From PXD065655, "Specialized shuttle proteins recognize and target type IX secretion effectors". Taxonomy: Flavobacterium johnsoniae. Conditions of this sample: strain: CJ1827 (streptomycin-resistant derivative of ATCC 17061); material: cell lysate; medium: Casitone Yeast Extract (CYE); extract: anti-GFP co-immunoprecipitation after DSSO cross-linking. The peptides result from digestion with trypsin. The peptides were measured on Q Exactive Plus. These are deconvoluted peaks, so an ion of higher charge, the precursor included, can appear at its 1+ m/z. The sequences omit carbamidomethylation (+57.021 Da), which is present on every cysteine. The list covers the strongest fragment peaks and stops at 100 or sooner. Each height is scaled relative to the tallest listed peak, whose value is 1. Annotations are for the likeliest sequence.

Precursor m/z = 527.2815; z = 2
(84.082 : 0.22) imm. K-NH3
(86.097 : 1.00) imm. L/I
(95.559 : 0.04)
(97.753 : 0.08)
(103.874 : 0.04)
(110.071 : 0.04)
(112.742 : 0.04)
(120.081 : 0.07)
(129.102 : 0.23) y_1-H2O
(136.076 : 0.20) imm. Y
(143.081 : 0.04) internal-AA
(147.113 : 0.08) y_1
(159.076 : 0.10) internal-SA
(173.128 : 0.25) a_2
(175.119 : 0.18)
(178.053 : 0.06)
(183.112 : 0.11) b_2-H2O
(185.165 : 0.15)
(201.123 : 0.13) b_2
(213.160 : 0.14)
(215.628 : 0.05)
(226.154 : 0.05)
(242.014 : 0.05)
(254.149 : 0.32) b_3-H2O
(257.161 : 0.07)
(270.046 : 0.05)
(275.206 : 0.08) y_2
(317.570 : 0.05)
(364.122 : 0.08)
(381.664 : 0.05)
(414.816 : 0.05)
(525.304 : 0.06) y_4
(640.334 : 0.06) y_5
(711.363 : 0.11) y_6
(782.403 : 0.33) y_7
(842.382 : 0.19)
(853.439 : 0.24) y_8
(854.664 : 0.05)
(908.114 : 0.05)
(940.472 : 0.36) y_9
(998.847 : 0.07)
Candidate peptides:
1) LSAAADSYKK [99%]
Elemental formula: C46H76N12O16; Error: -1.7 ppm; Matched intensity: 70%; Bond coverage: 8 of 9; Taxon: Flavobacterium johnsoniae